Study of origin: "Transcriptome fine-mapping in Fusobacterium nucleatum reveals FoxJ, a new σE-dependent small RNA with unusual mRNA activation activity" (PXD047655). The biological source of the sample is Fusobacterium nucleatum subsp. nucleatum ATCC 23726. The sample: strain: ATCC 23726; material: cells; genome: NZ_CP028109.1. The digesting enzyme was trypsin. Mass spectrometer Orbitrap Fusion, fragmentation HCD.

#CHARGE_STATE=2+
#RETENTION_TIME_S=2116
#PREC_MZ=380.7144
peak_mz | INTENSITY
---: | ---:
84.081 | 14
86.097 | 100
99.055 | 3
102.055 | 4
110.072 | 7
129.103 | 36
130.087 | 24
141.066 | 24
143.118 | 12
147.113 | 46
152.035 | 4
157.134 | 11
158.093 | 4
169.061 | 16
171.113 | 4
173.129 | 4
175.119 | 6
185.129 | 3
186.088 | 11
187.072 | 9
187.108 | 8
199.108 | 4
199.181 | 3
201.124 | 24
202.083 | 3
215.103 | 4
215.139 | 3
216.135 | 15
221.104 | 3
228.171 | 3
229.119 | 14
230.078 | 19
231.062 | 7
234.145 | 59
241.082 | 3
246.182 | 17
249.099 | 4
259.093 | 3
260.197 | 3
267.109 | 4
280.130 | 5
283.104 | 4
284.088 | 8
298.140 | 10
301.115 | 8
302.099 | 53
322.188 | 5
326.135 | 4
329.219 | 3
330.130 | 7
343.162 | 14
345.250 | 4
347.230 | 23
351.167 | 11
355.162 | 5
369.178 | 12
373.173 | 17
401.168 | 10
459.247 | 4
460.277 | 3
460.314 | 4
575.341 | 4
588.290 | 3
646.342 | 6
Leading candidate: ANDILSK (prob. 99%)
Precursor mass error: +2.1 ppm; Explained intensity: 59%; Bonds covered: 5 of 6; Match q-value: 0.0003; Source protein: Fructose-bisphosphate aldolase class 1 (fda, Q8RGH3); Location: 247-253; Species: Fusobacterium nucleatum; Neutral mass: 759.414 Da; Order taken from the database: A1-N2
What each peak is: K-NH3 immonium = 84.081, L/I immonium = 86.097, y1-H2O = 129.103, y1-NH3 = 130.087, y1 = 147.113, a2 = 158.093, b2-NH3 = 169.061, int. LS-CO = 173.129, b2 = 186.088, int. LS = 201.124, int. ND-CO = 202.083, y2-H2O = 216.135, int. DI = 229.119, int. ND = 230.078, y2 = 234.145, b3-H2O = 283.104, b3-NH3 = 284.088, b3 = 301.115, y3-H2O = 329.219, int. NDI = 343.162, y3 = 347.230, y4 = 460.314, y5 = 575.341